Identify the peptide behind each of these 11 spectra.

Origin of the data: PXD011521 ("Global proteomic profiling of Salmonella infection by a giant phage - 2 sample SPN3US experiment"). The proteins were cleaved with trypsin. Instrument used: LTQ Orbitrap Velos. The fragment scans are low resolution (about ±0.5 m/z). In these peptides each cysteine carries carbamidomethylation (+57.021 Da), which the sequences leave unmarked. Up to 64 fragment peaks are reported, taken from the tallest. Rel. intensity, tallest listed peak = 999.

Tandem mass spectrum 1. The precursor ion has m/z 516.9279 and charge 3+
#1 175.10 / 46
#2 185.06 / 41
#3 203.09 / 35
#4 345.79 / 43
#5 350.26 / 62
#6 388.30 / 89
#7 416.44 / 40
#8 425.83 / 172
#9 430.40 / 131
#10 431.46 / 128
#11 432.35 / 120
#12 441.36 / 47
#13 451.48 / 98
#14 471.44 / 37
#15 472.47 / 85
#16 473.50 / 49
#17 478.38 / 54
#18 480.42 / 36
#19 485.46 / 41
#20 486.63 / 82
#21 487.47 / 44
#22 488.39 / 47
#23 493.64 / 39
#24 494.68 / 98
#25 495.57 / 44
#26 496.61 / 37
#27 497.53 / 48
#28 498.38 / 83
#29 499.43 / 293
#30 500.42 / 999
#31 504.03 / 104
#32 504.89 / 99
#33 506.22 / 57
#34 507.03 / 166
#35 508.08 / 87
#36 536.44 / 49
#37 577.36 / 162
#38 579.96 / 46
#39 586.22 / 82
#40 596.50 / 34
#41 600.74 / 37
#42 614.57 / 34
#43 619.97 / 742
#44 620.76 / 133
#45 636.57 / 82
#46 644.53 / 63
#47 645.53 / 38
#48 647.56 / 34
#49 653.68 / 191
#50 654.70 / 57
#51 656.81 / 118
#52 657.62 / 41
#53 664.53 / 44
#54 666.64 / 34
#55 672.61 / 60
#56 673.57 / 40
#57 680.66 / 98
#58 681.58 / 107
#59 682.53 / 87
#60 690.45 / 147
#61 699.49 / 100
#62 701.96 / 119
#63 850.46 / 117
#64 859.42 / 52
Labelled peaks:
478.38 y4
577.36 y5 +V
690.45 y6 +I
850.46 y7 +C
425.83 y7(2+)
485.46 b5
586.22 b6 +T
699.49 b7 +L
350.26 b7(2+)
859.42 b8 +C
430.40 b8(2+)
536.44 b10(2+) +IV
636.57 b12(2+) +EA
701.96 b13(2+) +M
Leading candidate: VNVGDTLCIVEAMK
How sure: near certain
Runners-up: none found
Intensity explained: 21%; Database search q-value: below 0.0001

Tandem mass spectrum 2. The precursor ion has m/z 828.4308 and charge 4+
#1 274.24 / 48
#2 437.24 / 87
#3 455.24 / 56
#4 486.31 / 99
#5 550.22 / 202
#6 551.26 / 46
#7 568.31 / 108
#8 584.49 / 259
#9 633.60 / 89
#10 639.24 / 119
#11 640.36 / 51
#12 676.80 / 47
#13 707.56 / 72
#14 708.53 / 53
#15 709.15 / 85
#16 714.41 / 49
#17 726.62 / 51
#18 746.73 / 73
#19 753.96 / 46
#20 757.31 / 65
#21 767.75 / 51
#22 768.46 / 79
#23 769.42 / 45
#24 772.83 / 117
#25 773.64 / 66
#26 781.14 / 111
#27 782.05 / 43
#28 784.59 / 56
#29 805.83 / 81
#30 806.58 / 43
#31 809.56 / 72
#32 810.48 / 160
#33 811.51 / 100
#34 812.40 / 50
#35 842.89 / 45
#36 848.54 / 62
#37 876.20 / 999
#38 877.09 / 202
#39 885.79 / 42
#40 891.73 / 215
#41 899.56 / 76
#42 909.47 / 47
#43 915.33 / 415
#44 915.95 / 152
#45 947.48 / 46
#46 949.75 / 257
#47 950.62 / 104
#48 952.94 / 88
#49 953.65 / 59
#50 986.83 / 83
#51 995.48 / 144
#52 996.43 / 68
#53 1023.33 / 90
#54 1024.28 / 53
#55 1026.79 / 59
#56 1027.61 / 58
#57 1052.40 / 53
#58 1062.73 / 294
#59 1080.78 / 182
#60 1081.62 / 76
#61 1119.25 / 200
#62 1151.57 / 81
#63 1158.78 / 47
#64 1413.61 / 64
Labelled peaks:
726.62 y14(2+)
876.20 y17(2+) +PSD
949.75 y18(2+) +F
633.60 y18(3+)
1023.33 y19(2+) +F
1080.78 y20(2+) +D
1158.78 y22(2+) +GV
772.83 y22(3+)
805.83 y23(3+) +V
891.73 y25(3+) +EQ
915.33 y26(3+) +A
952.94 y27(3+) +L
986.83 y28(3+) +T
455.24 b4
568.31 b5 +L
639.24 b6 +A
768.46 b7 +E
995.48 b9 +QV
1052.40 b10 +G
1151.57 b11 +V
1413.61 b13 +DF
781.14 b14(2+) +F
437.24 b4-H2O
550.22 b5-H2O
584.49 y11(2+) or y17(3+)
640.36 b6 13C
769.42 b7 13C
996.43 b9 13C
Leading candidate: (pyro)-QLETLAEQVGVDFFPSDVGQKPVDIVNAALK
How sure: near certain
Runners-up: none found
Intensity explained: 59%; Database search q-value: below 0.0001

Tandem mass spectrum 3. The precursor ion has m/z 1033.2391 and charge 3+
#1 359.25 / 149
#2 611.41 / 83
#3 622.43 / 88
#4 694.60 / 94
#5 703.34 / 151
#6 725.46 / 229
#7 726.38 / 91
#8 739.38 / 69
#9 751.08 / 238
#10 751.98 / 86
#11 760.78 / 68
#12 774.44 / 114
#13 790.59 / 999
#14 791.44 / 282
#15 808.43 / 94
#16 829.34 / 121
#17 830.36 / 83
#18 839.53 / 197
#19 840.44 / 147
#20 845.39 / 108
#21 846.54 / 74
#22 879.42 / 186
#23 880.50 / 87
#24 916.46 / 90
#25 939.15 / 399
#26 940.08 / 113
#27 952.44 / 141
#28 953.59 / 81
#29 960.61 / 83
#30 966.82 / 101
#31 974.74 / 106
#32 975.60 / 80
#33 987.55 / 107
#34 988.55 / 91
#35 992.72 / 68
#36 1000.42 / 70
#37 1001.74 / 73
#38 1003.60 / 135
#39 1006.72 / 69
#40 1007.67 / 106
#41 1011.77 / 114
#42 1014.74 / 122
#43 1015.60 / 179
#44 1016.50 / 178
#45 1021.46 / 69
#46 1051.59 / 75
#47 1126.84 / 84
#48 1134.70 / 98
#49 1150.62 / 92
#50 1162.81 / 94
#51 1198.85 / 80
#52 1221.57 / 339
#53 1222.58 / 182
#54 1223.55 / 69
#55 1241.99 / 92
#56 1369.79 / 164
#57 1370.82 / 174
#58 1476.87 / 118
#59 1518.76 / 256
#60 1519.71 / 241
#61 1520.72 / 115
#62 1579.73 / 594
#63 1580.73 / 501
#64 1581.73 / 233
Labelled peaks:
703.34 y7
774.44 y8 +A
845.39 y9 +A
916.46 y10 +A
987.55 y11 +A
1579.73 y17
790.59 y17(2+)
939.15 y20(2+) +PSI
974.74 y21(2+) +A
952.44 y30(3+)
1051.59 b10
1150.62 b11 +V
1221.57 b12 +A
611.41 b12(2+)
1518.76 b15 +PSI
808.43 b16(2+) +P
1006.72 b20(2+)
1162.81 b24(2+)
1241.99 b26(2+) +AS
846.54 y9 13C
1222.58 b12 13C
1519.71 b15 13C
1580.73 y17 13C
Leading candidate: ENVPVKPTVSVAPSIPPVEAVAAAASLDAGIK
How sure: very likely
Runners-up: none found
Intensity explained: 50%; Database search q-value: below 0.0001

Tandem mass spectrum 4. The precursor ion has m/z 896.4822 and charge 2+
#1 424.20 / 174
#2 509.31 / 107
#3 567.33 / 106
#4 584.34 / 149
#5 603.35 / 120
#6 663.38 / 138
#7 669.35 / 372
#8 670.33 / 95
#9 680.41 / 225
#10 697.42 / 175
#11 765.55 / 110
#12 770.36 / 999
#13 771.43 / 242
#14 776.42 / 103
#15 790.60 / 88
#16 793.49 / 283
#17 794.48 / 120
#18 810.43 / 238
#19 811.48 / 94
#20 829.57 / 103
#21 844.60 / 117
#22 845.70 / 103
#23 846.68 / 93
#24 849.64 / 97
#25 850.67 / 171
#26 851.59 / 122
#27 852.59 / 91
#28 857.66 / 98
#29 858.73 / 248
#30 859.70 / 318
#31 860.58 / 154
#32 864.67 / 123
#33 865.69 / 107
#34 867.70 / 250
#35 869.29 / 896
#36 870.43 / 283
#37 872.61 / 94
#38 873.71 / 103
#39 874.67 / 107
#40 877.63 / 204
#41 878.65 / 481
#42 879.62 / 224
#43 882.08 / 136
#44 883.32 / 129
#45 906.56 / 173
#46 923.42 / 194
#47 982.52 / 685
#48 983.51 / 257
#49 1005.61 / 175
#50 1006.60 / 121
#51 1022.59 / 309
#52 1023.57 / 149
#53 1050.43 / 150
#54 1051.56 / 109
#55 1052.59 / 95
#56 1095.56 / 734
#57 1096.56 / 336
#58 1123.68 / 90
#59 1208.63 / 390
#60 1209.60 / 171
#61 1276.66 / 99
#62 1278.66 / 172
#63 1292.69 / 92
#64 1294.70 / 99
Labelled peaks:
669.35 y6
770.36 y7 +T
869.29 y8 +V
982.52 y9 +L
1095.56 y10 +L
1208.63 y11 +L
584.34 b5
697.42 b6 +L
810.43 b7 +L
923.42 b8 +L
1022.59 b9 +V
1123.68 b10 +T
670.33 y6 13C
771.43 y7 13C
811.48 b7 13C
870.43 y8 13C
983.51 y9 13C
1023.57 b9 13C
1096.56 y10 13C
1209.60 y11 13C
Leading candidate: LGFEHLLLVTGEHQAK
How sure: very likely
Runners-up: none found
Intensity explained: 51%; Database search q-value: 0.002

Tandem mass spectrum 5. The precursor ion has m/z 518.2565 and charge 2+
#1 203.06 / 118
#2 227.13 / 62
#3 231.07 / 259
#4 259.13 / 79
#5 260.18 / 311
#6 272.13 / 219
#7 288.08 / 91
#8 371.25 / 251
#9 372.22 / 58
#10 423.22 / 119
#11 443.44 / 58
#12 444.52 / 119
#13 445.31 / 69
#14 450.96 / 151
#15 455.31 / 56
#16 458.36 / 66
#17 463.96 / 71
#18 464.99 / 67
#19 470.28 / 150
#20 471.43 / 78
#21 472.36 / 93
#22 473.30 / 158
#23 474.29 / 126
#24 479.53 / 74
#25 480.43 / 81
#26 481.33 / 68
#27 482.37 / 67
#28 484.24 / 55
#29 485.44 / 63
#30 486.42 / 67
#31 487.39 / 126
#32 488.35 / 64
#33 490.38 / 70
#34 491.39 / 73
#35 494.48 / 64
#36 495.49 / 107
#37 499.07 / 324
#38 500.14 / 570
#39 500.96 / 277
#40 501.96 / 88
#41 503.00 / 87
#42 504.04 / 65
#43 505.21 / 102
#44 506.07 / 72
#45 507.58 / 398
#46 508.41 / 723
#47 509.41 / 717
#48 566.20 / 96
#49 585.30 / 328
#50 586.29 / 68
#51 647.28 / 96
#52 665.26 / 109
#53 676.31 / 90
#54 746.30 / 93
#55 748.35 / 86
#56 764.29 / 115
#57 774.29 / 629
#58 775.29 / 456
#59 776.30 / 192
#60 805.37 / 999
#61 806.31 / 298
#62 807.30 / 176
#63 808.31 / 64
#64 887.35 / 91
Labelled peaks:
272.13 y2 +PR
371.25 y3 +V
470.28 y4 +V
585.30 y5 +D
748.35 y6 +Y
805.37 y7 +G
231.07 b2 +TE
288.08 b3 +G
566.20 b5 +YD
665.26 b6 +V
764.29 b7 +V
647.28 b6-H2O
746.30 b7-H2O
203.06 a2
260.18 a3
372.22 y3 13C
586.29 y5 13C
806.31 y7 13C
Leading candidate: TEGYDVVPR
How sure: near certain
Runners-up: none found
Intensity explained: 33%; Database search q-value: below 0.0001

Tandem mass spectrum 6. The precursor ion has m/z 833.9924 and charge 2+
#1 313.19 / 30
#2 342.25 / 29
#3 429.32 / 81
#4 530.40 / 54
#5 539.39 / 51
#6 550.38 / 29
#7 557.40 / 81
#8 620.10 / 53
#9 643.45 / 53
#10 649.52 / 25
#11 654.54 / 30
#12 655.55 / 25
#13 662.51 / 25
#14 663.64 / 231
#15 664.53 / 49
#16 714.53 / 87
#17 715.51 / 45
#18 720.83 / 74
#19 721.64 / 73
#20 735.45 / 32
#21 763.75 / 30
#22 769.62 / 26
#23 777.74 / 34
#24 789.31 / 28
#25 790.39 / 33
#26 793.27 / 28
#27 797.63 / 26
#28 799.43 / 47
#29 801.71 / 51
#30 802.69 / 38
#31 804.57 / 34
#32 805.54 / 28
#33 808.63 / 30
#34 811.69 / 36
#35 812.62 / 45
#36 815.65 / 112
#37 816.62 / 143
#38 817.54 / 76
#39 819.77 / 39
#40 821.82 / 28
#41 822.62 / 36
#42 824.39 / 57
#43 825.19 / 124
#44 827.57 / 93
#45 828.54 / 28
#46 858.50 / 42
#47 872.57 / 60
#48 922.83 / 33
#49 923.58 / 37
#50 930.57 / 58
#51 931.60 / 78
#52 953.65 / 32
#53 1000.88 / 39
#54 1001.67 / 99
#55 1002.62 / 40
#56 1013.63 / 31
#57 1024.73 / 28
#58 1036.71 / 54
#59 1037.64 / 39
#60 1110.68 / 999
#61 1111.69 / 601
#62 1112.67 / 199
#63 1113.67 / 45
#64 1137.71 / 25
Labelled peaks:
530.40 y4
643.45 y5 +L
714.53 y6 +A
827.57 y7 +L
1013.63 y9 +SV
1110.68 y10 +P
663.64 y12(2+) +SK
342.25 b3 +ILD
429.32 b4 +S
557.40 b5 +K
654.54 b6 +P
953.65 b9 +SVL
1024.73 b10 +A
1137.71 b11 +L
539.39 b5-H2O
822.62 b8-H2O
825.19 precursor-H2O(2+)
715.51 y6 13C
828.54 y7 13C
1111.69 y10 13C
Leading candidate: ILDSKPSVLALNIQR
How sure: near certain
Runners-up: none found
Intensity explained: 55%; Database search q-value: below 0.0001

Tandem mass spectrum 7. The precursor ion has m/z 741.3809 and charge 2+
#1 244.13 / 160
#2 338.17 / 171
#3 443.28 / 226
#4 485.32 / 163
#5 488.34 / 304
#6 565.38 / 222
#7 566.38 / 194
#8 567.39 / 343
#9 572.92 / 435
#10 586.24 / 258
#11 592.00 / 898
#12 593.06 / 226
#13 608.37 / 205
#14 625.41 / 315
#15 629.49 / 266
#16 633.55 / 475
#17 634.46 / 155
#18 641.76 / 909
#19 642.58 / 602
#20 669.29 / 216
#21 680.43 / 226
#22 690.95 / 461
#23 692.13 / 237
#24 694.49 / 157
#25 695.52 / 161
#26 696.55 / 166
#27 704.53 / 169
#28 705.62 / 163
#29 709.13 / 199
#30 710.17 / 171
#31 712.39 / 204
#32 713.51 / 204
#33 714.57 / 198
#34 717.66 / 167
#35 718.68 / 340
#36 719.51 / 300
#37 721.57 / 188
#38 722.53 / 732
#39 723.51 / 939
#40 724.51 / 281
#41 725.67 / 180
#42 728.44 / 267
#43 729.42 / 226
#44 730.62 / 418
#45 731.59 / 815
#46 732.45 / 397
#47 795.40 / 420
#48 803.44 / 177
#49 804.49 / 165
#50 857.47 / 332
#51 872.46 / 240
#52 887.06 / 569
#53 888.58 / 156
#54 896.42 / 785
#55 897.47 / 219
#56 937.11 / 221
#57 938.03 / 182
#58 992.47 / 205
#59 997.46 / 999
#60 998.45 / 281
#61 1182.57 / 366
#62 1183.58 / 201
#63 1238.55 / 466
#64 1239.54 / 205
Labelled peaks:
244.13 y2 +PK
565.38 y5 +IAH
680.43 y6 +D
795.40 y7 +D
896.42 y8 +T
997.46 y9 +T
572.92 y10(2+) +F
629.49 y11(2+) +L
338.17 b3 +(pyro)-QIL
485.32 b4 +F
586.24 b5 +T
1238.55 b11
669.29 b6-H2O
897.47 y8 13C
998.45 y9 13C
1239.54 b11 13C
Leading candidate: (pyro)-QILFTTDDIAHPK
How sure: near certain
Runners-up: none found
Intensity explained: 26%; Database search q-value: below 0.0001

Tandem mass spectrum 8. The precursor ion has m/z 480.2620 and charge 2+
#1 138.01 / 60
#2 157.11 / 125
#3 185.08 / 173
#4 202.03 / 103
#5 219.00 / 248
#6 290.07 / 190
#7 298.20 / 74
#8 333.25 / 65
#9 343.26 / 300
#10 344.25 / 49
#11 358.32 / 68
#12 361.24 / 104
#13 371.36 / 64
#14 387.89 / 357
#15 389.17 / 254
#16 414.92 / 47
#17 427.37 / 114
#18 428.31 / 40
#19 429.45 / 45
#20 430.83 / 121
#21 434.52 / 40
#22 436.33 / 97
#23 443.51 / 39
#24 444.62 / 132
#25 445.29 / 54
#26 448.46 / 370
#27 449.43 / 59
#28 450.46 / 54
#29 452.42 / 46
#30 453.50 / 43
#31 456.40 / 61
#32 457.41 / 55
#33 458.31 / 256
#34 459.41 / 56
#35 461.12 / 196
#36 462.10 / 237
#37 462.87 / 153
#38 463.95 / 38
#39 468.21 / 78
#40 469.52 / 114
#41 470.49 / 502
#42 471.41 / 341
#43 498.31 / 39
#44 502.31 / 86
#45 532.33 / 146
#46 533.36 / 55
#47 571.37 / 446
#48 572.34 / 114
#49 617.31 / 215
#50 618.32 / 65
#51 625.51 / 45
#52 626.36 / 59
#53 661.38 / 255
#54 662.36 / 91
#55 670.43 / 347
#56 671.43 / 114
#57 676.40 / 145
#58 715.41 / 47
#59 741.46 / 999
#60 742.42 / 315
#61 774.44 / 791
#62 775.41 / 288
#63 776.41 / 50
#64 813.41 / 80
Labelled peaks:
343.26 y3 +PVK
458.31 y4 +D
571.37 y5 +I
670.43 y6 +V
741.46 y7 +A
219.00 b2 +AM(ox)
290.07 b3 +A
389.17 b4 +V
502.31 b5 +I
617.31 b6 +D
813.41 b8 +PV
361.24 a4
459.41 y4 13C
572.34 y5 13C
618.32 b6 13C
671.43 y6 13C
742.42 y7 13C
Leading candidate: AM(ox)AVIDPVK
How sure: near certain
Runners-up: none found
Intensity explained: 40%; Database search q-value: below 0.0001

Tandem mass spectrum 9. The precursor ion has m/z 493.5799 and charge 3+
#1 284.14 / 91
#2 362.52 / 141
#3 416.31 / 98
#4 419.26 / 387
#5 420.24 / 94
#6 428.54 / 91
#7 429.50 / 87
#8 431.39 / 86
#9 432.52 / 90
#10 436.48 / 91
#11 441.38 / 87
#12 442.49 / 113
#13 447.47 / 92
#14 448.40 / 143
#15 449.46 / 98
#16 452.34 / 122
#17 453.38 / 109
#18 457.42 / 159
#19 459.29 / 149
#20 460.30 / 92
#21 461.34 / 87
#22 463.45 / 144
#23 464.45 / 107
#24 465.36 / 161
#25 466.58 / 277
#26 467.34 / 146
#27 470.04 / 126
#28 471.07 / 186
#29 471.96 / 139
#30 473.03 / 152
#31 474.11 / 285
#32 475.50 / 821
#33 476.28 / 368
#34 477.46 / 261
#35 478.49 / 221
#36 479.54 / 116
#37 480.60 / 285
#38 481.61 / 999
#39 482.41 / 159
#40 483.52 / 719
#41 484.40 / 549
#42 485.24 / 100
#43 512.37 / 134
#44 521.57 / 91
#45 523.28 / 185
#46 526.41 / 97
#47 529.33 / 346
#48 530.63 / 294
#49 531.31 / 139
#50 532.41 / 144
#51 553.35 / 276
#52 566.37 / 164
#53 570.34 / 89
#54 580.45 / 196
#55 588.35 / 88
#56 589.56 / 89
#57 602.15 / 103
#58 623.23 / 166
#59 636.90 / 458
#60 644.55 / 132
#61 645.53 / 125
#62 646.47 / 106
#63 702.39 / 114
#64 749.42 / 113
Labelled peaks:
419.26 y3 +PM(ox)R
566.37 y4 +F
623.23 y5 +G
475.50 y8(2+) +PET
532.41 y9(2+) +L
589.56 y10(2+) +N
416.31 b4
529.33 b5 +L
457.42 b9(2+)
420.24 y3 13C
Leading candidate: STLNLPETGFPM(ox)R
How sure: near certain
Runners-up: none found
Intensity explained: 20%; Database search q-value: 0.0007

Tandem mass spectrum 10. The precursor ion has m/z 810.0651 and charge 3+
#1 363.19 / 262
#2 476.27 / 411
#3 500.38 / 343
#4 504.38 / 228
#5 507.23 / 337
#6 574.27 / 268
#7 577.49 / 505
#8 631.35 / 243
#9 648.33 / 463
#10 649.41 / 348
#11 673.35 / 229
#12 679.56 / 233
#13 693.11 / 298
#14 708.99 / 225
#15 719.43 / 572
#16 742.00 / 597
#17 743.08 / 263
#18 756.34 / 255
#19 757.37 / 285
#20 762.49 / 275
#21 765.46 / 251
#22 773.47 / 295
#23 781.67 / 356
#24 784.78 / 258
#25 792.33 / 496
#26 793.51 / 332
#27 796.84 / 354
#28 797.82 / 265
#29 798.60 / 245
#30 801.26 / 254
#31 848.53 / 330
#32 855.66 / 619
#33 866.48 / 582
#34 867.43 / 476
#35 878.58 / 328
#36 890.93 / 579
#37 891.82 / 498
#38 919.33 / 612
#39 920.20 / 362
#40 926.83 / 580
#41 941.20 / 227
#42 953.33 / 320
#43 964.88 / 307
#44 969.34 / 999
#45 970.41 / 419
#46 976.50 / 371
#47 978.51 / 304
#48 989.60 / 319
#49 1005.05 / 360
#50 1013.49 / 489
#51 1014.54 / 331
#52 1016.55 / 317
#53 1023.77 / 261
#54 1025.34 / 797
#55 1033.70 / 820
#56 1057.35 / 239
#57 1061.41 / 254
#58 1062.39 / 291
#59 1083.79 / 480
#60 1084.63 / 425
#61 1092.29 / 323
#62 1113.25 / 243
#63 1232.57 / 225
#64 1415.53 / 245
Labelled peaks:
363.19 y3 +ESK
476.27 y4 +I
577.49 y5 +T
648.33 y6 +A
719.43 y7 +A
866.48 y8 +F
1013.49 y9 +F
1084.63 y10 +A
964.88 y18(2+)
500.38 b5
773.47 b8 +DGT
855.66 b16(2+)
890.93 b17(2+) +A
926.83 b18(2+) +A
1033.70 b20(2+) +TI
631.35 y6-NH3
756.34 b8-NH3
1014.54 y9 13C
Leading candidate: MIIAADGTIDDDIAFFAATIESK
How sure: near certain
Runners-up: none found
Intensity explained: 34%; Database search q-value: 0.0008

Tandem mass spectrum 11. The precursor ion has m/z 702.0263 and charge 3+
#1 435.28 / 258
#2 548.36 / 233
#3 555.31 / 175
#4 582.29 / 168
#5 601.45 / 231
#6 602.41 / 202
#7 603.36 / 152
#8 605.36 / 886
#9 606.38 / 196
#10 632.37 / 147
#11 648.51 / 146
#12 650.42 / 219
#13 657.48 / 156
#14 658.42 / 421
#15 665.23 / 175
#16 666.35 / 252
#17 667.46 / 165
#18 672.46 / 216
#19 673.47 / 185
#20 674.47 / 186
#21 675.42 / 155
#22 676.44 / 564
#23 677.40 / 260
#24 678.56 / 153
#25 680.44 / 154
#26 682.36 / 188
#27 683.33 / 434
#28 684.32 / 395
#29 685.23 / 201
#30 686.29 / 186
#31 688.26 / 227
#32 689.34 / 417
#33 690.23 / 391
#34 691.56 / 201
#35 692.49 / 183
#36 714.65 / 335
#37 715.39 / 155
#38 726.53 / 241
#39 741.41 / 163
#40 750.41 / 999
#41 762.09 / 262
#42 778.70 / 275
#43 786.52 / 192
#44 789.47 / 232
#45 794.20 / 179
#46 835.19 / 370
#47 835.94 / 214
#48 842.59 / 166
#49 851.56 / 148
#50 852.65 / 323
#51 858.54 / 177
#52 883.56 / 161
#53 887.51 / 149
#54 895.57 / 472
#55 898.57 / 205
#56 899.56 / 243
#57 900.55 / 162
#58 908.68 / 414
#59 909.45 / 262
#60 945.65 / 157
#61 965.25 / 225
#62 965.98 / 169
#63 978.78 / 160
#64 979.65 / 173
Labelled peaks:
435.28 y3 +FLR
548.36 y4 +I
605.36 y5 +G
676.44 y6 +A
789.47 y7 +L
726.53 y13(2+)
762.09 y14(2+) +A
895.57 y17(2+) +PGI
582.29 b7
714.65 b15(2+)
750.41 b16(2+) +A
835.19 b18(2+) +GI
658.42 b14(2+) or y6-H2O
606.38 y5 13C
677.40 y6 13C
Leading candidate: GADAPGIAM(ox)TDGEILAGIFLR
How sure: very likely
Runners-up: none found
Intensity explained: 36%; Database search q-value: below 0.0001